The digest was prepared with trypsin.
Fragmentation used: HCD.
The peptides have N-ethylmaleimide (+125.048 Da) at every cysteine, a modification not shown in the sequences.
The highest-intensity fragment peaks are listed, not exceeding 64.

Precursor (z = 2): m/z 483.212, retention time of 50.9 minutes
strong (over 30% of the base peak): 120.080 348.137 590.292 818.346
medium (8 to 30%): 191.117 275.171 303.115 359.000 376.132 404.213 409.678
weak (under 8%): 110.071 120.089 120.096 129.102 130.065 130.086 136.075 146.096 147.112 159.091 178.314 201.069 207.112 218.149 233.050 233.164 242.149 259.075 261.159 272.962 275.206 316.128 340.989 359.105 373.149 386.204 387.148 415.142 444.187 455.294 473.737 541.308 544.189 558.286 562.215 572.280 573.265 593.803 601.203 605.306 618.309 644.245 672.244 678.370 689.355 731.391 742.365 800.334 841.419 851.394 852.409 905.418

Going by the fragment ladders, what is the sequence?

Neutral mass 964.409 Da (precursor m/z 483.212, 2+).

y series read C-terminus first; origin at water plus a proton (19.018):
y1 147.112: +128.094 = K
y2 218.149: +71.037 = A
y3 275.171: +57.022 = G
y4 404.213: +129.042 = E
y5 590.292: +186.079 = W
y6 818.346: +228.054 = C(+125.05)
From the last y ion to the whole peptide (MH+): 147.07 = F

b-ion ladder, read starting at the N-terminus, from a single proton (1.007):
b2 376.132: +375.125 = a gap (could be C(+125.05) + F, in either order)
b3 562.215: +186.083 = W

Match = FCWEGAK, mass (calc.) = 964.411 Da.

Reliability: high
Peak assignments: 147.112 = y1+ +K, 218.149 = y2+ +A, 275.171 = y3+ +G, 404.213 = y4+ +E, 590.292 = y5+ +W, 818.346 = y6+ +C, 409.678 = y6++, 376.132 = b2+ +FC, 562.215 = b3+ +W, 129.102 = y1-H2O+, 130.086 = y1-NH3+, 386.204 = y4-H2O+, 572.280 = y5-H2O+, 573.265 = y5-NH3+, 800.334 = y6-H2O+, 348.137 = a2+, 316.128 = internal-WE, 373.149 = internal-WEG, 387.148 = internal-CW-CO, 415.142 = internal-CW, 444.187 = internal-WEGA, 601.203 = internal-CWEG, 120.080 = immonium F, 159.091 = immonium W